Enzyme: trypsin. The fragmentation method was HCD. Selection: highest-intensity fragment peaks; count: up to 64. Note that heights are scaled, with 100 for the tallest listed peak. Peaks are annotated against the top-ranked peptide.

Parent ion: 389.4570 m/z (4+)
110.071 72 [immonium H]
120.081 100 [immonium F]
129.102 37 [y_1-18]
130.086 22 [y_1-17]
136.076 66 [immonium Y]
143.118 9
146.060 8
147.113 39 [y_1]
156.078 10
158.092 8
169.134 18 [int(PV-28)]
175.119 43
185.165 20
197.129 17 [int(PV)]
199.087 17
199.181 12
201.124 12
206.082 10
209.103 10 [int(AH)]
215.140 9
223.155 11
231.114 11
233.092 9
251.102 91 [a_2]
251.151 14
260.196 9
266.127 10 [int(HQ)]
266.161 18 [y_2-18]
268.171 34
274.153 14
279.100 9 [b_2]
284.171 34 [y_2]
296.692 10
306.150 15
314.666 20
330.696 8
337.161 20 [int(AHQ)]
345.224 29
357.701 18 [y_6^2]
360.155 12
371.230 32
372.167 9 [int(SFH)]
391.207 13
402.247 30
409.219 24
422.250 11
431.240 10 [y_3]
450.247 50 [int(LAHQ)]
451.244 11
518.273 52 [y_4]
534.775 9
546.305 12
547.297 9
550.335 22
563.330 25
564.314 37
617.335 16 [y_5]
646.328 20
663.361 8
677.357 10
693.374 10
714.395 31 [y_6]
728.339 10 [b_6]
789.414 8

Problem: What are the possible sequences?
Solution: DYLAHQIPVSFHK [very strong]

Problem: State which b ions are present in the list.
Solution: b2 and b6.

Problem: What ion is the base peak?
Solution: Assignment for m/z 120.081: immonium F, i.e. the immonium ion of phenylalanine.